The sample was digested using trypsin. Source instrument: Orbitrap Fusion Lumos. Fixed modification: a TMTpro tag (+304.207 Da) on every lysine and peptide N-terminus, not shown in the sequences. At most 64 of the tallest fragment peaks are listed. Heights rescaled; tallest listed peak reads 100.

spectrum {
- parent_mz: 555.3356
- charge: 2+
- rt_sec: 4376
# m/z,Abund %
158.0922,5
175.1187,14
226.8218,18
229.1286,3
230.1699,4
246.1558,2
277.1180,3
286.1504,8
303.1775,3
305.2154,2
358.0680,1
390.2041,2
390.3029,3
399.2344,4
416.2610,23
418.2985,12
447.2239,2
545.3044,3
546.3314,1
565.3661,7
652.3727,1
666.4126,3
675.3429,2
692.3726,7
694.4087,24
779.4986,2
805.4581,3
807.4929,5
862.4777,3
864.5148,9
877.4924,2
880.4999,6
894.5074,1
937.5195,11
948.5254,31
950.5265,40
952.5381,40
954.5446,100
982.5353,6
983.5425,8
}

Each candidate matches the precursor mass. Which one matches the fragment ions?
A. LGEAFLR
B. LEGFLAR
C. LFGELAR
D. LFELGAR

Final answer: D, LFELGAR.

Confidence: 0.99
Peak labels: 175.1187: y_1 +R, 246.1558: y_2 +A, 303.1775: y_3 +G, 416.2610: y_4 +L, 545.3044: y_5 +E, 692.3726: y_6 +F, 418.2985: b_1 +L, 565.3661: b_2 +F, 694.4087: b_3 +E, 807.4929: b_4 +L, 864.5148: b_5 +G, 158.0922: y_1-NH3, 229.1286: y_2-NH3, 286.1504: y_3-NH3, 399.2344: y_4-NH3, 675.3429: y_6-NH3, 390.3029: a_1, 666.4126: a_3, 779.4986: a_4, 546.3314: prec-H2O^2, 390.2041: internal FEL, 447.2239: internal FELG, 305.2154: tag ion